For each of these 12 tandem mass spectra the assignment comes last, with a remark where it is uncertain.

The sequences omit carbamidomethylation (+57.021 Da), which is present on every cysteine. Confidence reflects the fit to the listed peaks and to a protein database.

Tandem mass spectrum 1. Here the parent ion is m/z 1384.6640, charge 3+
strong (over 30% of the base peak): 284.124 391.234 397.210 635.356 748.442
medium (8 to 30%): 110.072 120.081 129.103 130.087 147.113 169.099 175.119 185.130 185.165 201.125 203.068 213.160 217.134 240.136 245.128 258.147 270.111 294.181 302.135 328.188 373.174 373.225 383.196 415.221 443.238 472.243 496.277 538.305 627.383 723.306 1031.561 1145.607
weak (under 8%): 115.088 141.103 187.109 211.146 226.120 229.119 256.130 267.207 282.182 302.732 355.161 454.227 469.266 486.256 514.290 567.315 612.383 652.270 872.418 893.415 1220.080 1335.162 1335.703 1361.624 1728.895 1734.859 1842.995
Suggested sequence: IVDSVAPGDSASHAGIES[+79.9663]PSHSQLGGIQEVNPADIPFPFK with an M+1 precursor
Probability correct: 45%
Next best: IVDSVAPGDSASHAGIESPSHS[+79.9663]QLGGIQEVNPADIPFPFK with an M+1 precursor, probability 10%; IVDSVAPGDSASHAGIESPS[+79.9663]HSQLGGIQEVNPADIPFPFK with an M+1 precursor, probability 10%; IVDSVAPGDS[+79.9663]ASHAGIESPSHSQLGGIQEVNPADIPFPFK with an M+1 precursor, probability 10%
The doubt is over which residue is modified.
Neutral mass: 4150.970 Da (M+1 peak)
Identified fragments under the best match: Imm-H at 110.072; Imm-F at 120.081; y1-H2O at 129.103; y1-NH3 at 130.087; int. AP-CO at 141.103; y1 at 147.113; int. AP at 169.099; a2 at 185.165; int. SV at 187.109; int. EV-CO at 201.125; int. DS at 203.068; int. IP at 211.146; b2 at 213.160; int. PF-CO at 217.134; int. APG at 226.120; int. EV at 229.119; int. SVA-H2O at 240.136; int. PF at 245.128; int. SVA at 258.147; int. PGD at 270.111; int. PAD at 284.124; y2 at 294.181; int. VDS at 302.135; b3 at 328.188; int. DSVA at 373.174; y3-H2O at 373.225; y3 at 391.234; b4-H2O at 397.210; b4 at 415.221; b5-H2O at 496.277; b5 at 514.290; y4 at 538.305; b6-H2O at 567.315; y5 at 635.356; y6 at 748.442; y9 at 1031.561; y10 at 1145.607; b26-H3PO4^2 at 1220.080; y16 at 1728.895; y34-H3PO4^2 at 1734.859

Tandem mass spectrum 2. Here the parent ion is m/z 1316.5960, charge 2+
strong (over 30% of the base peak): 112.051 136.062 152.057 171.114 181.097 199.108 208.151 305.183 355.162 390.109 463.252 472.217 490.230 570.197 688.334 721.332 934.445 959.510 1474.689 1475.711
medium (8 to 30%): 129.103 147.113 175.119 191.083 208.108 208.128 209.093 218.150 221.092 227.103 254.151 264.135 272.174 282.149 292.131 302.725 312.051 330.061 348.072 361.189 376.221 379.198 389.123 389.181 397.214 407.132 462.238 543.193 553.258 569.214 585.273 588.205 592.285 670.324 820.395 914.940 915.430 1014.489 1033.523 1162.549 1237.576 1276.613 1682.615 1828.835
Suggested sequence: QPT[+79.9663]PTPTPEQPTNEVNVEESASAK with an M+1 precursor
Probability correct: 95%
Modified residues: phosphorylation on T3
Elemental formula: C107H172N29O46P
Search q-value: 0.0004
Neutral mass: 2631.177 Da (M+1 peak)
Identified fragments: y1-H2O at 129.103; y1 at 147.113; b2-H2O at 208.108; b2-NH3 at 209.093; y2 at 218.150; y3 at 305.183; int. PEQ at 355.162; y4 at 376.221; b3-H2O at 389.123; b3-NH3 at 390.109; b3 at 407.132; y5 at 463.252; int. PTPEQ at 553.258; b5-NH3 at 588.205; y6 at 592.285; y7 at 721.332; y8 at 820.395; y17^2 at 914.940; y9 at 934.445; y10 at 1033.523; y11 at 1162.549; y12 at 1276.613; y14 at 1474.689; y17 at 1828.835

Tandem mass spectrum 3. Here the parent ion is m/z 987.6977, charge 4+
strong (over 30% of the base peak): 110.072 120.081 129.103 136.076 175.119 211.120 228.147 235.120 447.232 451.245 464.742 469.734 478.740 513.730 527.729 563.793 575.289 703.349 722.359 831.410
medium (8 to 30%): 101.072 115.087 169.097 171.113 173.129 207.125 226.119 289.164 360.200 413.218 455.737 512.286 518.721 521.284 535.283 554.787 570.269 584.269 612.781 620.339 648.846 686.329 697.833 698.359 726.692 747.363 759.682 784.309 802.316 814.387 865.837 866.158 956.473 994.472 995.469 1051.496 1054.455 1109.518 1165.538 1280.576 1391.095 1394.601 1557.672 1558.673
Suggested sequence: ARPGS[+79.9663]PSSPHIGLGVMSPTHDGGIYNDNGYQQQSANR with an M+2 precursor
Probability correct: 90%
Next best: ARPGSPSS[+79.9663]PHIGLGVMSPTHDGGIYNDNGYQQQSANR with an M+2 precursor, probability 10%
The doubt is over which residue is modified.
Modified residues: phosphorylation on S5
Elemental formula: C162H250N53O59PS
Neutral mass: 3946.762 Da (M+2 peak)
Identified fragments under the best match: Imm-Q at 101.072; Imm-H at 110.072; Imm-Y at 136.076; int. IG at 171.113; y1 at 175.119; int. PH-CO at 207.125; b2-NH3 at 211.120; b2 at 228.147; int. PH at 235.120; y2 at 289.164; y3 at 360.200; y4 at 447.232; b5-H3PO4 at 451.245; b10-H3PO4^2 at 478.740; b10-H2O^2 at 518.721; b10^2 at 527.729; b11-H3PO4^2 at 535.283; b12-H3PO4^2 at 563.793; y5 at 575.289; b11^2 at 584.269; b12^2 at 612.781; b13-H3PO4^2 at 620.339; b14-H3PO4^2 at 648.846; y6-NH3 at 686.329; b14^2 at 697.833; y6 at 703.349; b8-H3PO4 at 722.359; b15^2 at 747.363; y7-NH3 at 814.387; y7 at 831.410; b10-H3PO4 at 956.473; y8 at 994.472; y8 iso1 at 995.469; y9 at 1051.496; b10 at 1054.455; y10 at 1165.538; y11 at 1280.576; y12 at 1394.601; y13 at 1557.672; y13 iso1 at 1558.673

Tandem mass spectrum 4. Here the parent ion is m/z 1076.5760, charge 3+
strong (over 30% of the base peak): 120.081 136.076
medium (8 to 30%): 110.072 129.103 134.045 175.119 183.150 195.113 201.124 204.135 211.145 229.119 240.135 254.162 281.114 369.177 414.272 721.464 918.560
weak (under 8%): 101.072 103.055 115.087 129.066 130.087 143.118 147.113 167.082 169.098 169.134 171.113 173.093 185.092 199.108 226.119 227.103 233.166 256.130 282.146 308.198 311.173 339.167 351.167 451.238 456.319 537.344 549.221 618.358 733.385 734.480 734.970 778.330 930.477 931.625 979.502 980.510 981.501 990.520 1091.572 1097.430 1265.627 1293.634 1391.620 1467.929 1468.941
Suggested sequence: RPS[+79.9663]QSAASYSLYPPSSPPITKPLPPLPLGK with an M+1 precursor
Probability correct: 75%
Next best: RPSQS[+79.9663]AASYSLYPPSSPPITKPLPPLPLGK with an M+1 precursor, probability 10%
The doubt is over which residue is modified.
Neutral mass: 3226.706 Da (M+1 peak)
Identified fragments under the best match: Imm-Q at 101.072; y1-H2O at 129.103; y1-NH3 at 130.087; Imm-Y at 136.076; y1 at 147.113; y2 at 204.135; b2 at 254.162; int. PPS at 282.146; int. PPI at 308.198; int. PPSS at 369.177; y4 at 414.272; b4-H3PO4 at 451.238; int. PPITK at 537.344; b4 at 549.221; y7 at 721.464; y14^2 at 734.480; b7 at 778.330; y18^2 at 918.560; b10-H2O at 1097.430; b12-H3PO4 at 1293.634; b12 at 1391.620; y14 at 1467.929; y14 iso1 at 1468.941

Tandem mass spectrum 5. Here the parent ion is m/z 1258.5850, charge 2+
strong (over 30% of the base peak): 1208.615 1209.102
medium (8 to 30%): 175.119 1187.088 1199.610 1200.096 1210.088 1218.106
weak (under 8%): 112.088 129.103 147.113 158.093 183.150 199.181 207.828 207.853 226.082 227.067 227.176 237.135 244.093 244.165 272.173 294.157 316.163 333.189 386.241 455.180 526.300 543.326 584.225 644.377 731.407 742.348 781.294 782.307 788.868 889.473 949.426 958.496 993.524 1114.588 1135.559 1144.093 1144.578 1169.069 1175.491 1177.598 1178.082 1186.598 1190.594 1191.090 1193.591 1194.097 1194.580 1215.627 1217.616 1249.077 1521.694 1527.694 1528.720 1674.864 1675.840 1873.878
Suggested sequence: ENTSGPRPYAQTGVS[+79.9663]GTSTPIGTR with an M+2 precursor
Probability correct: 90%
Modified residues: phosphorylation on S15
Elemental formula: C101H165N32O41P
Neutral mass: 2515.155 Da (M+2 peak)
Identified fragments: Imm-R-NH3 at 112.088; y1-NH3 at 158.093; y1 at 175.119; b2-H2O at 226.082; b2-NH3 at 227.067; b2 at 244.093; y3-NH3 at 316.163; y3 at 333.189; y5-NH3 at 526.300; y5 at 543.326; y6 at 644.377; y7 at 731.407; b7 at 742.348; y9 at 889.473; y10-H3PO4 at 958.496; y12-H3PO4 at 1114.588; y13-H3PO4 at 1215.627; precursor-NH3^2 at 1249.077; b19-H3PO4 at 1873.878

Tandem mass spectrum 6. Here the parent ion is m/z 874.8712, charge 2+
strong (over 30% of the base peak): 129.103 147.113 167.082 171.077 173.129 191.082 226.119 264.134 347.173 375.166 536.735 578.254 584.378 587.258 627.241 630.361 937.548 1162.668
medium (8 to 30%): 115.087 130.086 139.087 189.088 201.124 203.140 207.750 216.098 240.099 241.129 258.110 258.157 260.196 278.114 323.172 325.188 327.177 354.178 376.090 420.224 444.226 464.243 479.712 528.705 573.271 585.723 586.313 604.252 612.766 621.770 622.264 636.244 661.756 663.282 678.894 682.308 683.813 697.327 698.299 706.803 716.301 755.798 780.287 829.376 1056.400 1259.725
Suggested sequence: TRS[+79.9663]HM[+15.9949]AFENTSTSIA
Probability correct: 95%
Next best: T[+79.9663]RSHM[+15.9949]AFENTSTSIA, probability 5%
The doubt is over which residue is modified.
Modified residues: phosphorylation on S3 and oxidation on M5
Elemental formula: C68H110N21O29PS
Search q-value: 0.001
Neutral mass: 1747.728 Da
Identified fragments under the best match: y2 at 203.140; b2-NH3 at 241.129; b2 at 258.157; b3-H3PO4 at 327.177; b4-H3PO4 at 464.243; b8-H3PO4^2 at 479.712; b8^2 at 528.705; b9-H3PO4^2 at 536.735; b9^2 at 585.723; b10-H3PO4^2 at 587.258; b10-H2O^2 at 627.241; b10^2 at 636.244; b6-H3PO4 at 682.308; b6 at 780.287; b7-H3PO4 at 829.376; b8 at 1056.400

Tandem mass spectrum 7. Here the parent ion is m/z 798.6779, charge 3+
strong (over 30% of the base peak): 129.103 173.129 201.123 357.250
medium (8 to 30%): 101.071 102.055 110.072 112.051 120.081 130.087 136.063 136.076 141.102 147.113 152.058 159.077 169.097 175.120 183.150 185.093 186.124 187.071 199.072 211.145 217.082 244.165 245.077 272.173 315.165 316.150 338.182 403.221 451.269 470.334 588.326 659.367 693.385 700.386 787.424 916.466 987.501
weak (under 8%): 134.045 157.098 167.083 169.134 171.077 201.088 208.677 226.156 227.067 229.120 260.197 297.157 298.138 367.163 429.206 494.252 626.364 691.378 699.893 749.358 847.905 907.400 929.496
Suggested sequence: GKENSSGS[+79.9663]KS[+79.9663]EDEAELDIPLK with an M+1 precursor
Probability correct: 25%
Next best: GKENS[+79.9663]SGSKS[+79.9663]EDEAELDIPLK with an M+1 precursor, probability 15%; GKENSS[+79.9663]GSKS[+79.9663]EDEAELDIPLK with an M+1 precursor, probability 15%; GKENS[+79.9663]SGS[+79.9663]KSEDEAELDIPLK with an M+1 precursor, probability 10%
The doubt is over which residue is modified.
Neutral mass: 2393.012 Da (M+1 peak)
Identified fragments under the best match: Imm-E at 102.055; y1-H2O at 129.103; y1-NH3 at 130.087; y1 at 147.113; b2-NH3 at 169.097; b2 at 186.124; y2 at 260.197; b3-H2O at 297.157; b3-NH3 at 298.138; b3 at 315.165; y3 at 357.250; b4 at 429.206; y4 at 470.334

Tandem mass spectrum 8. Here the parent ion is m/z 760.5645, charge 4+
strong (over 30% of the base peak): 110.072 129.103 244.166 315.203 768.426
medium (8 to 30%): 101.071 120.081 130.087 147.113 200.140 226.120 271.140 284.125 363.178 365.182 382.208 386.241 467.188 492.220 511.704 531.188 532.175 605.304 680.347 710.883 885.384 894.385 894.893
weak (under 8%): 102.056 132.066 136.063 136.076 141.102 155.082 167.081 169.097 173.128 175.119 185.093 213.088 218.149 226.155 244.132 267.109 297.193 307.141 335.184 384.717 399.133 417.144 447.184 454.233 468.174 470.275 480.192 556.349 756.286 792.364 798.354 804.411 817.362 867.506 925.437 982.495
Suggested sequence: QGTM[+15.9949]DPGAHELPGS[+79.9663]DTEDHYSDAISSPK with an M+1 precursor
Probability correct: 20%
Next best: QGTM[+15.9949]DPGAHELPGSDTEDHY[+79.9663]SDAISSPK with an M+1 precursor, probability 15%; QGTM[+15.9949]DPGAHELPGSDT[+79.9663]EDHYSDAISSPK with an M+1 precursor, probability 10%; QGT[+79.9663]M[+15.9949]DPGAHELPGSDTEDHYSDAISSPK with an M+1 precursor, probability 10%
The doubt is over which residue is modified.
Neutral mass: 3038.229 Da (M+1 peak)
Identified fragments under the best match: a1 at 101.071; Imm-E at 102.056; Imm-H at 110.072; y1-H2O at 129.103; y1-NH3 at 130.087; Imm-Y at 136.076; y1 at 147.113; int. PGA at 226.120; y2-H2O at 226.155; y2 at 244.166; int. PGAH at 363.178; b4-NH3 at 417.144; b9-H2O^2 at 447.184; int. PGAHE at 492.220; b10-H2O^2 at 511.704; b5-H2O at 531.188; b5-NH3 at 532.175; int. PGAHEL at 605.304; b8-H2O at 756.286; y8 at 804.411; y15-H3PO4^2 at 817.362; y17-H3PO4^2 at 894.385; y17-H3PO4^2 iso1 at 894.893

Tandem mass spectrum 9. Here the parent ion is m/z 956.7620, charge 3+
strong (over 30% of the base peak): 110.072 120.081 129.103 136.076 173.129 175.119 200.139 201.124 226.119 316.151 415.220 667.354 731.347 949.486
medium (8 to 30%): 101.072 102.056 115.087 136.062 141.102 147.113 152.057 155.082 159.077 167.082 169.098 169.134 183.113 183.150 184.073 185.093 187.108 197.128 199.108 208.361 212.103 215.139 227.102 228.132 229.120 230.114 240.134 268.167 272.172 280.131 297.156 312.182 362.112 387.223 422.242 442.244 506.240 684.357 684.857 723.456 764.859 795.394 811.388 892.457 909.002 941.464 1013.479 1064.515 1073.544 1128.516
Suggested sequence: NIS[+79.9663]DTQLAHAASAHELDGPGAPQPSM[+15.9949]R with an M+1 precursor
Probability correct: 45%
Next best: NISDTQLAHAAS[+79.9663]AHELDGPGAPQPSM[+15.9949]R with an M+1 precursor, probability 25%; NISDT[+79.9663]QLAHAASAHELDGPGAPQPSM[+15.9949]R with an M+1 precursor, probability 15%
The doubt is over which residue is modified.
Neutral mass: 2867.264 Da (M+1 peak)
Identified fragments under the best match: Imm-Q at 101.072; Imm-E at 102.056; Imm-H at 110.072; y1 at 175.119; a2 at 200.139; int. GPG at 212.103; int. PGA at 226.119; b2 at 228.132; int. AAS at 230.114; b3-H3PO4 at 297.156; y4 at 506.240; y6-CH4SO at 667.354; y6 at 731.347; b15-H3PO4^2 at 764.859; y9-CH4SO at 892.457; y10-CH4SO at 949.486; y10 at 1013.479; y11-CH4SO at 1064.515; y11 at 1128.516

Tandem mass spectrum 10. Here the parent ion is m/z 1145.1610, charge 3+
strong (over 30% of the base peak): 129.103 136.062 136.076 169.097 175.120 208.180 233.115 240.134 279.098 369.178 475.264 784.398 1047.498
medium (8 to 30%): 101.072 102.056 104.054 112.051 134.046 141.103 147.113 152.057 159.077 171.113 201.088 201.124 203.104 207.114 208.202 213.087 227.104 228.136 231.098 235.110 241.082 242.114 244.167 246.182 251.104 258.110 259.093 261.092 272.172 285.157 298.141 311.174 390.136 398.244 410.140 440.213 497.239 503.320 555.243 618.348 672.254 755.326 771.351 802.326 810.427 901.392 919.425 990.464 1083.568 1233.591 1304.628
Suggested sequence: TEPHS[+79.9663]GNVS[+79.9663]EAGDLASTTDVASVGAADDDKEVK with an M+1 precursor
Probability correct: 45%
Next best: T[+79.9663]EPHSGNVS[+79.9663]EAGDLASTTDVASVGAADDDKEVK with an M+1 precursor, probability 10%; T[+79.9663]EPHS[+79.9663]GNVSEAGDLASTTDVASVGAADDDKEVK with an M+1 precursor, probability 5%; TEPHS[+79.9663]GNVSEAGDLAS[+79.9663]TTDVASVGAADDDKEVK with an M+1 precursor, probability 5%
The doubt is over which residue is modified.
Neutral mass: 3432.461 Da (M+1 peak)
Identified fragments under the best match: Imm-E at 102.056; y1-H2O at 129.103; y1 at 147.113; a2 at 203.104; b2-H2O at 213.087; b2 at 231.098; y2 at 246.182; y4 at 503.320; y5 at 618.348; b13-H3PO4^2 at 672.254; y9 at 990.464; y10 at 1047.498; y12 at 1233.591; y13 at 1304.628

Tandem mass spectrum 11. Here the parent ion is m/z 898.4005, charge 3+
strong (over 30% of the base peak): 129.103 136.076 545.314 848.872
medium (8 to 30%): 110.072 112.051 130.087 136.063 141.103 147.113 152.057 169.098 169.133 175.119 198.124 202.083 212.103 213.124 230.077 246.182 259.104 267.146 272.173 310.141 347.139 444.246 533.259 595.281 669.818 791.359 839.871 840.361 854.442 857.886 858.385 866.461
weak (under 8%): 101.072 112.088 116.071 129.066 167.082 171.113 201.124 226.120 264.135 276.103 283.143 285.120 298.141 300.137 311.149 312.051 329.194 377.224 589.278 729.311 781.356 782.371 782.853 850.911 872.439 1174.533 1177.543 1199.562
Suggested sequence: M[+15.9949]QASTPPPAYSSVT[+79.9663]PNASSNYPAEK with an M+2 precursor
Probability correct: 15%
Next best: M[+15.9949]QAST[+79.9663]PPPAYSSVTPNASSNYPAEK with an M+2 precursor, probability 15%; M[+15.9949]QASTPPPAY[+79.9663]SSVTPNASSNYPAEK with an M+2 precursor, probability 5%; M[+15.9949]QAS[+79.9663]TPPPAYSSVTPNASSNYPAEK with an M+2 precursor, probability 5%
The doubt is over which residue is modified.
Neutral mass: 2692.180 Da (M+2 peak)
Identified fragments under the best match: Imm-Q at 101.072; y1-H2O at 129.103; y1-NH3 at 130.087; Imm-Y at 136.076; y1 at 147.113; b2-CH4SO at 212.103; b2 at 276.103; b3-CH4SO at 283.143; b3 at 347.139; y4 at 444.246; y11^2 at 589.278; y7-NH3 at 791.359; y11 at 1177.543

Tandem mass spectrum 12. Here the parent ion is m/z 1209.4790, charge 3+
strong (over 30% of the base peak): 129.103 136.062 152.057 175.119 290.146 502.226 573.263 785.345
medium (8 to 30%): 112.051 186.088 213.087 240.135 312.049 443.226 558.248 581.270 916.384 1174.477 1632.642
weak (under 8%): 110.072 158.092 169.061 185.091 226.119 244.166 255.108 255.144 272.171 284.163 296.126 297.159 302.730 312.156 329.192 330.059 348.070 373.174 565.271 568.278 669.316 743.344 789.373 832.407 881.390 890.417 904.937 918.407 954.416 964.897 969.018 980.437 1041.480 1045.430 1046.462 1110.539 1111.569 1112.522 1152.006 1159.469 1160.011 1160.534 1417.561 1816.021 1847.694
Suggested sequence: GQKEDSTATGS[+79.9663]KETT[+79.9663]PDVGSANEEEMPDAPDDR with an M+2 precursor
Probability correct: 20%
Next best: GQKEDSTATGSKET[+79.9663]T[+79.9663]PDVGSANEEEMPDAPDDR with an M+2 precursor, probability 15%; GQKEDS[+79.9663]TATGSKETT[+79.9663]PDVGSANEEEMPDAPDDR with an M+2 precursor, probability 10%; GQKEDST[+79.9663]ATGSKETT[+79.9663]PDVGSANEEEMPDAPDDR with an M+2 precursor, probability 10%
The doubt is over which residue is modified.
Neutral mass: 3625.415 Da (M+2 peak)
Identified fragments under the best match: a2 at 158.092; b2-NH3 at 169.061; y1 at 175.119; int. PD-CO at 185.091; b2 at 186.088; int. PD at 213.087; y2 at 290.146; b3-NH3 at 297.159; int. PDV at 312.156; int. KED at 373.174; b4 at 443.226; y4 at 502.226; b5 at 558.248; y5 at 573.263; y7 at 785.345; a9 at 890.417; y8 at 916.384; b9 at 918.407; y9 at 1045.430; y10 at 1174.477; y12 at 1417.561; y15 at 1632.642

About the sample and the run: Taxon: Neurospora crassa. Enzymatic digestion was performed using trypsin. The instrument in this experiment was Q Exactive.